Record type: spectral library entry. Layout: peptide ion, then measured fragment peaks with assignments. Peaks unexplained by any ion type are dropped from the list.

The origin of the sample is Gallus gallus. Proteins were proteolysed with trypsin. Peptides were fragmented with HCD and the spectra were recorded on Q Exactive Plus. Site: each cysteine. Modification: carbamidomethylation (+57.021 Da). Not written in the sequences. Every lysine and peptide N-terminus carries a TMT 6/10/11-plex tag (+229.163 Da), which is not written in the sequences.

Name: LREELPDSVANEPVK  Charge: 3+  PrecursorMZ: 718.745
572.40,100 y3 / 541.81,71 b7(2+) /
376.28,56 y1 / 585.32,53 b8(2+) /
670.37,33 b10(2+) / 634.86,29 b9(2+) /
727.40,29 b11(2+) / 230.17,27 intact tag /
475.34,22 y2 / 286.70,17 y3(2+) /
815.48,17 y5 / 791.92,17 b12(2+) /
576.32,16 b8-H2O(2+) / 1082.61,15 b7 /
886.52,14 y6 / 379.22,12 b4(2+) /
870.52,12 b5 / 1169.63,12 b8 /
713.07,10 prec-NH3(3+) / 683.43,10 y4-H2O /
701.44,10 y4 / 625.85,10 b9-H2O(2+) /
853.50,10 b5-NH3 / 757.44,8 b4 /
435.77,8 b5(2+) / 186.09,7 internal AN /
1240.72,7 a9 / 740.41,6 b4-NH3 /
1339.74,5 b10 / 1268.71,5 b9 /
484.29,5 b6(2+) / 213.09,5 internal PD /
1311.75,5 a10 / 282.11,4 internal PDS-H2O /
869.49,4 y6-NH3 / 1072.62,4 y8 /
1151.62,4 b8-H2O / 226.08,4 internal NE-H2O /
300.12,4 internal PDS / 798.45,4 y5-NH3 /
244.09,4 internal NE / 102.06,3 immonium E /
783.40,3 b12-NH3(2+) / 216.10,3 internal NE-CO
ID confidence: very strong

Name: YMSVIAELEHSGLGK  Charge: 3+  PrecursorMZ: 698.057
110.07,100 immonium H / 230.17,71 intact tag /
690.44,70 y5 / 433.30,50 y2 /
376.28,49 y1 / 1023.54,44 b7 /
710.37,44 b4 / 603.40,41 y4 /
823.46,32 b5 / 1265.65,26 b9 /
827.49,26 y6 / 136.08,23 immonium Y /
894.49,22 b6 / 414.25,15 y6(2+) /
225.10,14 internal HS / 405.25,14 y6-H2O(2+) /
102.05,14 immonium E / 1136.61,13 b8 /
692.05,11 prec-H2O(3+) / 546.38,11 y3 /
171.11,11 internal GL / 611.30,10 b3 /
692.36,10 b4-H2O
ID confidence: very strong

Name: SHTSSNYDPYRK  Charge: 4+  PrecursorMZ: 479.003
396.75,100 y4(2+) / 230.17,25 intact tag /
454.26,22 b2 / 110.07,21 immonium H /
636.33,18 y8(2+) / 227.63,14 b2(2+) /
312.67,11 b4-H2O(2+) / 317.20,11 b1 /
136.08,11 immonium Y / 679.85,11 y9(2+) /
376.28,9 y1 / 388.24,9 y4-NH3(2+) /
269.15,8 b3-H2O(2+) / 592.81,8 y7(2+) /
426.27,7 a2 / 413.21,7 b6-H2O(2+) /
278.16,6 b3(2+) / 775.47,5 y4-NH3 /
356.18,5 b5-H2O(2+) / 535.80,5 y6(2+) /
678.41,4 y3-NH3 / 422.21,4 b6(2+) /
202.08,4 internal SN / 474.75,4 prec-NH3(4+) /
321.67,4 b4(2+) / 515.35,4 y2-NH3 /
289.21,3 a1 / 730.37,3 y10(2+) /
445.75,3 y5-NH3(2+) / 552.75,3 b8-NH3(2+) /
671.34,2 y9-NH3(2+) / 642.33,2 b4
ID confidence: very strong

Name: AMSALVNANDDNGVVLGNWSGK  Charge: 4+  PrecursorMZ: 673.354
703.40,100 b5 / 520.33,76 y3 /
433.30,67 y2 / 590.32,58 b4 /
230.17,57 intact tag / 159.09,42 immonium W /
802.47,34 b6 / 376.27,34 y1 /
877.47,23 y6 / 706.40,20 y4 /
990.56,17 y7 / 916.52,14 b7 /
519.28,12 b3 / 987.55,8 b8 /
860.45,8 y6-NH3 / 973.53,7 y7-NH3 /
185.16,7 internal LV-CO / 820.44,7 y5 /
402.13,6 internal DDNG / 572.31,6 b4-H2O /
213.16,6 internal LV / 214.12,6 internal VN /
186.09,6 internal NA
ID confidence: very strong